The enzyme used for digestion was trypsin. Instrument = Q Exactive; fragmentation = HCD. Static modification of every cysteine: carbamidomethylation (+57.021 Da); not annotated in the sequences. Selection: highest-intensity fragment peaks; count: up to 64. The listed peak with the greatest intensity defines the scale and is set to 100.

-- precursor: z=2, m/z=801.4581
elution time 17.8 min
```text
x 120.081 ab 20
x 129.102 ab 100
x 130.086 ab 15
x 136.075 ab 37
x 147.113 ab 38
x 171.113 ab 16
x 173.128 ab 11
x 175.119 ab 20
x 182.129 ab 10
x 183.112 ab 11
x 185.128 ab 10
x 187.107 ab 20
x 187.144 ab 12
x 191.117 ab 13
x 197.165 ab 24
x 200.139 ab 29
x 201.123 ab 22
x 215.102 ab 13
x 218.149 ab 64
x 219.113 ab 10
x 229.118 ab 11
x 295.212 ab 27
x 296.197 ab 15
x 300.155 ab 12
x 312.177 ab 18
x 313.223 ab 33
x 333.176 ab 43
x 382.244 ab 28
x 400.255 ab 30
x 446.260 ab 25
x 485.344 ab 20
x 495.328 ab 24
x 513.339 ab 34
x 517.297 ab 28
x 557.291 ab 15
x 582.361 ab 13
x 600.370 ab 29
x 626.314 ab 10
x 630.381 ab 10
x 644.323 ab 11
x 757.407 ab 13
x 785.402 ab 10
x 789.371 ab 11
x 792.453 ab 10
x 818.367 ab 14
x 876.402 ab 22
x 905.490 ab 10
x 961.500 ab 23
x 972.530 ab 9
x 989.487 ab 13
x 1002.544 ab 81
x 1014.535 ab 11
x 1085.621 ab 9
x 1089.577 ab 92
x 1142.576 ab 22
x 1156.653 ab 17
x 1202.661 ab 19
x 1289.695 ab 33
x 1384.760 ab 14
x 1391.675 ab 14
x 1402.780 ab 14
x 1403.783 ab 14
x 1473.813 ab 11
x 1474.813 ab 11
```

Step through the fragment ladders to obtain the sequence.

The 2+ precursor ion, m/z 801.4581, has neutral mass 1600.902 Da.

y ions in order from the C-terminus, measured from water plus a proton (19.018):
y1 147.113: +128.095 = K
y2 218.149: +71.036 = A
y3 333.176: +115.027 = D
y4 446.260: +113.084 = L/I
y5 517.297: +71.037 = A
y6 630.381: +113.084 = L/I
y(n) 905.490: +275.109 = maybe F + Q, or M(+15.99) + Q; order not shown
y(n) 1002.544: +97.054 = P
y(n) 1089.577: +87.033 = S
y(n) 1202.661: +113.084 = L/I
y(n) 1289.695: +87.034 = S
y(n) 1402.780: +113.085 = L/I
y(n) 1473.813: +71.033 = A
Difference between MH+ and the last y ion: 128.10 = K

Here is the b series, read from the N-terminus and starting from a proton (1.007):
b2 200.139: +199.132 = maybe A + K; order not shown
b3 313.223: +113.084 = L/I
b4 400.255: +87.032 = S
b5 513.339: +113.084 = L/I
b6 600.370: +87.031 = S
b(n) 972.530: +372.160 = a gap consistent with W + W
b(n) 1085.621: +113.091 = L/I
b(n) 1156.653: +71.032 = A
b(n) 1384.760: +228.107 = maybe D + L/I, or E + V, or M + P; order not shown
Mass difference, last b ion to MH+ minus H2O: 199.14 = maybe A + K; order not shown

So far the sequence reads KALSLSP[gap 275.109]LALDAK, with masses in place of the unread parts. Mass does not tell L from I, so L stands for either.

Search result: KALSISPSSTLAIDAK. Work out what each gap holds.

- SST: calculated 275.112, observed 275.109
Its calculated mass is 1600.904 Da, and the precursor gives 1600.902.

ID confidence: 0.99
Assigned peaks:
- 129.102: y1-H2O
- 130.086: y1-NH3
- 147.113: y1
- 182.129: b2-H2O
- 183.112: b2-NH3
- 185.128: int. AL
- 200.139: b2
- 201.123: y2-NH3
- 218.149: y2
- 229.118: int. ID
- 295.212: b3-H2O
- 296.197: b3-NH3
- 300.155: int. AID
- 313.223: b3
- 333.176: y3
- 382.244: b4-H2O
- 400.255: b4
- 446.260: y4
- 485.344: a5
- 495.328: b5-H2O
- 513.339: b5
- 517.297: y5
- 557.291: int. PSSTLA
- 582.361: b6-H2O
- 600.370: b6
- 630.381: y6
- 792.453: precursor-H2O 2+
- 905.490: y9
- 972.530: b10
- 1002.544: y10
- 1085.621: b11
- 1089.577: y11
- 1156.653: b12
- 1202.661: y12
- 1289.695: y13
- 1384.760: b14
- 1402.780: y14
- 1403.783: y14 isotope
- 1473.813: y15
- 1474.813: y15 isotope